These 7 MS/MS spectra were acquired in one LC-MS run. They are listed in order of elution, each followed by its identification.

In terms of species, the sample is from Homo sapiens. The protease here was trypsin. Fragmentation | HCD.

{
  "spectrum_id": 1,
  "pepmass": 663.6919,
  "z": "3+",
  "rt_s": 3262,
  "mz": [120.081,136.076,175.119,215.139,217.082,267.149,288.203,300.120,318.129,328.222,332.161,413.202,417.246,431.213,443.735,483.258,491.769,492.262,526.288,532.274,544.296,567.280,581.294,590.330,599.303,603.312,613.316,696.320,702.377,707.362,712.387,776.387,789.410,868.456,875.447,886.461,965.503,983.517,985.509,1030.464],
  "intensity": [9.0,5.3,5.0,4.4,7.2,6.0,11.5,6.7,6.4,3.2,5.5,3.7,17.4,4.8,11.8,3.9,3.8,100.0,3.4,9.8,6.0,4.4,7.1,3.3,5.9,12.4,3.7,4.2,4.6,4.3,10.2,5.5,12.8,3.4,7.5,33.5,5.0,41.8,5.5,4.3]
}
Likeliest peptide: TDTLLYSVLPPSVAN(+0.98)ELR
Reliability: almost certain, 99%
Peak assignments: immonium Y at 136.076, y1 at 175.119, int(TL) at 215.139, b2 at 217.082, y2 at 288.203, b3-H2O at 300.120, b3 at 318.129, int(TLL) at 328.222, b4-H2O at 413.202, y3 at 417.246, b4 at 431.213, y8++ at 443.735, y9-H2O++ at 483.258, y9++ at 492.262, b5-H2O at 526.288, y4 at 532.274, b5 at 544.296, int(PPSVAN(+0.98)) at 567.280, y5 at 603.312, y6 at 702.377, b6 at 707.362, b7-H2O at 776.387, y7 at 789.410, y8-H2O at 868.456, b8-H2O at 875.447, y8 at 886.461, y9-H2O at 965.503, y9 at 983.517

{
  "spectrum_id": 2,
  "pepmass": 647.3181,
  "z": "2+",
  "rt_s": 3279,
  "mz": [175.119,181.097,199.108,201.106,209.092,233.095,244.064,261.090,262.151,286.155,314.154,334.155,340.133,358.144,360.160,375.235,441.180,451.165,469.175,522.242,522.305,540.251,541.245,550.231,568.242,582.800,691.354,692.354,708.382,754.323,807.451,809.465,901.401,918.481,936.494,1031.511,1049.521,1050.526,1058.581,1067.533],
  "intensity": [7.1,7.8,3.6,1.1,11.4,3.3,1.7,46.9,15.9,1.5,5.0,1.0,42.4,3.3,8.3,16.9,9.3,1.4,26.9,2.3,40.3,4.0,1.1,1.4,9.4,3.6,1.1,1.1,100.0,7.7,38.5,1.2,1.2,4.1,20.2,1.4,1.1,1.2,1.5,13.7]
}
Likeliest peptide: EPMQ(+0.98)VWFLSR
Reliability: almost certain, 99%
Peak assignments: y1 at 175.119, a2 at 199.108, b2-H2O at 209.092, int(MQ(+0.98)-CO) at 233.095, int(MQ(+0.98)) at 261.090, y2 at 262.151, int(VW) at 286.155, int(WF) at 334.155, b3-H2O at 340.133, b3 at 358.144, int(MQ(+0.98)V) at 360.160, y3 at 375.235, b4-H2O at 469.175, y4 at 522.305, b5-H2O at 568.242, y9++ at 582.800, y5-NH3 at 691.354, y5 at 708.382, b6-H2O at 754.323, y6 at 807.451, y7-H2O at 918.481, y7 at 936.494, y8-H2O at 1049.521, y8-H2O isotope at 1050.526, y8 at 1067.533

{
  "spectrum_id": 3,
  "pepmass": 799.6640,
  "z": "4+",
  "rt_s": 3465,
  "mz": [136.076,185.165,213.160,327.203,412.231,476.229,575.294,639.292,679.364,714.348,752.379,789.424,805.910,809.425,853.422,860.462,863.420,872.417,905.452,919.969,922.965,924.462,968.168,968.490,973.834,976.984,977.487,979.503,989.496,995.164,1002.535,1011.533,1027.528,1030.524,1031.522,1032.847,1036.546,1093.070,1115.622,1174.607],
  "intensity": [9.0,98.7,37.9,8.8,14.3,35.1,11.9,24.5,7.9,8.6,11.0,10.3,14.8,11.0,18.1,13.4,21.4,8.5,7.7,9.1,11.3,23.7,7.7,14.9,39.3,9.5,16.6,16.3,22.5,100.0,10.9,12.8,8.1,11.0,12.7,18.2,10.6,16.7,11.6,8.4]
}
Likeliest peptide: VLGSNVREFLQNLDALHDHLATIYPGM(+15.99)R
Reliability: almost certain, 99%
Peak assignments: immonium Y at 136.076, a2 at 185.165, b2 at 213.160, y4-CH4SO at 412.231, y4 at 476.229, y5-CH4SO at 575.294, y5 at 639.292, b12++ at 679.364, y6 at 752.379, y7-CH4SO at 789.424, y14++ at 805.910, y7 at 853.422, y8-CH4SO at 860.462, y15++ at 863.420, y16++ at 919.969, y8 at 924.462, y17++ at 976.984, y17++ isotope at 977.487, y26+++ at 995.164, b9 at 1002.535, b18++ at 1011.533, y27+++ at 1032.847, b10 at 1115.622, y10 at 1174.607

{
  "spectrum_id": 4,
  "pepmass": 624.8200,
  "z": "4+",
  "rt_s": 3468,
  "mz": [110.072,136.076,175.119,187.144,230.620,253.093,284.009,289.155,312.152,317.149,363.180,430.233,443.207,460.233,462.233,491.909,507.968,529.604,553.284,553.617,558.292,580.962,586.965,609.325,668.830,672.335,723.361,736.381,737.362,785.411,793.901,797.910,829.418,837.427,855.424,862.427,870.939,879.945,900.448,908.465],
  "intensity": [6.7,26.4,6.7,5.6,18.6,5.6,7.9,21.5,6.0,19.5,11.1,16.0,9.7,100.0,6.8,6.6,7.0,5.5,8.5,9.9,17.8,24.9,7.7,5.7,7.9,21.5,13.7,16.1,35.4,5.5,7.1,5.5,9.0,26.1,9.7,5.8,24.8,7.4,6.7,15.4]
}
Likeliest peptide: (+42.01)-EFLQNLDALHDHLATIYPGMR
Reliability: highly likely, 90%
Peak assignments: immonium H at 110.072, immonium Y at 136.076, y1 at 175.119, y4++ at 230.620, int(HD) at 253.093, y5++ at 312.152, y3 at 363.180, y4-NH3 at 443.207, y4 at 460.233, y6 at 736.381, y14++ at 797.910, y7 at 837.427, y15++ at 855.424, y8 at 908.465

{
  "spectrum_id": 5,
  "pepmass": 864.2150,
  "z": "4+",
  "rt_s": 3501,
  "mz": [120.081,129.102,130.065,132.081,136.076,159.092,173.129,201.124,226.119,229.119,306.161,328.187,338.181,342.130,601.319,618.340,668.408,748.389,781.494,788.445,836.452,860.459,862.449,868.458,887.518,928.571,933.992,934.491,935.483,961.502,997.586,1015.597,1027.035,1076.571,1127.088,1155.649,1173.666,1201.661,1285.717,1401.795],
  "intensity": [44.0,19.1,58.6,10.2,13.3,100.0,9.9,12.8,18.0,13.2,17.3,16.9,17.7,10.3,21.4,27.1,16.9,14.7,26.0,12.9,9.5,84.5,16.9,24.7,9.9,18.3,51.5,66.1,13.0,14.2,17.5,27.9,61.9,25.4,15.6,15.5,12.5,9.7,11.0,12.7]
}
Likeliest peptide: GRVIEILFSWTVWFPEDIKIRDAYQMLK
Reliability: highly likely, 90%
Peak assignments: immonium F at 120.081, y1-H2O at 129.102, immonium Y at 136.076, immonium W at 159.092, int(TV-CO) at 173.129, int(TV) at 201.124, int(DI) at 229.119, int(PED) at 342.130, b6 at 668.408, b7 at 781.494, y14++ at 860.459, b8 at 928.571, y15++ at 933.992, y15++ isotope at 934.491, b9-H2O at 997.586, b9 at 1015.597, y16++ at 1027.035, y17++ at 1076.571, y18++ at 1127.088, b10 at 1201.661, b11-NH3 at 1285.717, b12 at 1401.795

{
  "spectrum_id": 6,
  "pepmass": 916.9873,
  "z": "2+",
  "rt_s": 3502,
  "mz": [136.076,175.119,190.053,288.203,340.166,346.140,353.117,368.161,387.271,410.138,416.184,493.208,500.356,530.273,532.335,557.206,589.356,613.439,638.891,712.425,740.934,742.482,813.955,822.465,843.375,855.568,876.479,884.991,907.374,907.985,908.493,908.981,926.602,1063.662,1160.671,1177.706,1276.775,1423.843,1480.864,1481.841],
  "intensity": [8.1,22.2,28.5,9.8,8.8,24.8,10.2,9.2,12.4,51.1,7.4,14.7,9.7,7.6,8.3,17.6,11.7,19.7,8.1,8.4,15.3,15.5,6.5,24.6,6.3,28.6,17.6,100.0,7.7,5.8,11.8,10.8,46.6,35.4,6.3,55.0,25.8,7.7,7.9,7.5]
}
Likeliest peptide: (+42.01)-M(+15.99)YGFVNHALELLVIR
Reliability: almost certain, 99%
Peak assignments: immonium Y at 136.076, y1 at 175.119, b1 at 190.053, y2 at 288.203, b3-CH4SO at 346.140, b2 at 353.117, int(YGF) at 368.161, y3 at 387.271, b3 at 410.138, b4-CH4SO at 493.208, y4 at 500.356, y9++ at 532.335, b4 at 557.206, y10++ at 589.356, y5 at 613.439, y11++ at 638.891, y12++ at 712.425, y13++ at 740.934, y6 at 742.482, y14-NH3++ at 813.955, y14++ at 822.465, b7-CH4SO at 843.375, y7 at 855.568, prec-CH4SO++ at 884.991, b7 at 907.374, prec-H2O++ at 907.985, prec-H2O++ isotope at 908.493, y8 at 926.602, y9 at 1063.662, y10-NH3 at 1160.671, y10 at 1177.706, y11 at 1276.775, y12 at 1423.843, y13 at 1480.864

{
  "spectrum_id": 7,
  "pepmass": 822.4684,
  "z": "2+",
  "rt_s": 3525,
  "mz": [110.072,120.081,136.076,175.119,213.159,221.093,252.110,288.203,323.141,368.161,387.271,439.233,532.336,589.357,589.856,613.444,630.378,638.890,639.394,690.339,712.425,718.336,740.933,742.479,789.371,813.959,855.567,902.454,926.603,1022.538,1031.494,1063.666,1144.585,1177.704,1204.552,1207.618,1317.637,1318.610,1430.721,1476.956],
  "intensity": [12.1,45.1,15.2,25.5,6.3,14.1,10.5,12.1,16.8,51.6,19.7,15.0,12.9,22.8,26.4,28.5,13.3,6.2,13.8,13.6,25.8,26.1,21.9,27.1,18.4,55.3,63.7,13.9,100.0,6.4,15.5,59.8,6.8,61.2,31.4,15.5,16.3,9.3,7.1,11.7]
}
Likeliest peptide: YGFVNHALELLVIR
Reliability: almost certain, 99%
Peak assignments: immonium H at 110.072, immonium F at 120.081, immonium Y at 136.076, y1 at 175.119, int(LV) at 213.159, b2 at 221.093, int(NH) at 252.110, y2 at 288.203, b3 at 368.161, y3 at 387.271, y9++ at 532.336, y10++ at 589.357, y10++ isotope at 589.856, y5 at 613.444, y11-NH3++ at 630.378, y11++ at 638.890, a6 at 690.339, y12++ at 712.425, b6 at 718.336, y13++ at 740.933, y6 at 742.479, b7 at 789.371, prec-NH3++ at 813.959, y7 at 855.567, b8 at 902.454, y8 at 926.603, b9 at 1031.494, y9 at 1063.666, b10 at 1144.585, y10 at 1177.704